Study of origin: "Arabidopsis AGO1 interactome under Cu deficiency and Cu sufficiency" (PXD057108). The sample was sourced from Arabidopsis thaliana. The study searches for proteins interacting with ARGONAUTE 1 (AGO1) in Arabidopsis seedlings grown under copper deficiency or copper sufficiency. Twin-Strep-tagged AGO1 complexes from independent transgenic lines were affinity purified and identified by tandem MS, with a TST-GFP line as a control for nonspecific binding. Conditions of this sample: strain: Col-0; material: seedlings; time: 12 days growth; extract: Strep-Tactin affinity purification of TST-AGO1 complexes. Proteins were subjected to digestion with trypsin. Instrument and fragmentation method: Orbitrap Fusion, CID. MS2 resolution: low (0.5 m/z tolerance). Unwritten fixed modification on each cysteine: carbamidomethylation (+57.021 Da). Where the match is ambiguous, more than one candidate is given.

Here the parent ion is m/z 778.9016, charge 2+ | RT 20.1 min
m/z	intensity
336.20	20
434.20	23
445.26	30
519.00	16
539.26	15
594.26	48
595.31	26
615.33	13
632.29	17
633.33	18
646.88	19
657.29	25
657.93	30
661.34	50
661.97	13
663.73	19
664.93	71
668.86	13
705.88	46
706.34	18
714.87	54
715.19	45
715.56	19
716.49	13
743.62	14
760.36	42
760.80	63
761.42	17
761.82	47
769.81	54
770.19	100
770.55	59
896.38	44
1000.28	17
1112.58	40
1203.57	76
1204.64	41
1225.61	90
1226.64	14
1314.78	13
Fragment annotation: 336.20 [b3-H2O] | 434.20 [b4-NH3] | 445.26 [y4] | 595.31 [b6] | 657.29 [y13-H2O++] | 661.34 [y6] | 705.88 [b14++ or y14-H2O++] | 714.87 [y14++] | 770.19 [precursor-H2O++] | 896.38 [b9] | 1112.58 [b11] | 1203.57 [y12] | 1204.64 [y12 M+1] | 1225.61 [b12] | 1226.64 [b12 M+1]
Suggested sequence: KPQPGSADDSEIKGK
Reliability: high, 99%
Also possible: nothing close
Modified residues: none; Chemical formula: C65H109N19O25; Calculated mass: 1555.7842 Da; Error: +2.9 ppm; Matched intensity: 49%; Bonds covered: 6 of 14; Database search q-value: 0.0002; Protein match: Protein ESSENTIAL FOR POTEXVIRUS ACCUMULATION 1 (EXA1, Q9FMM3); Residues: 1133-1147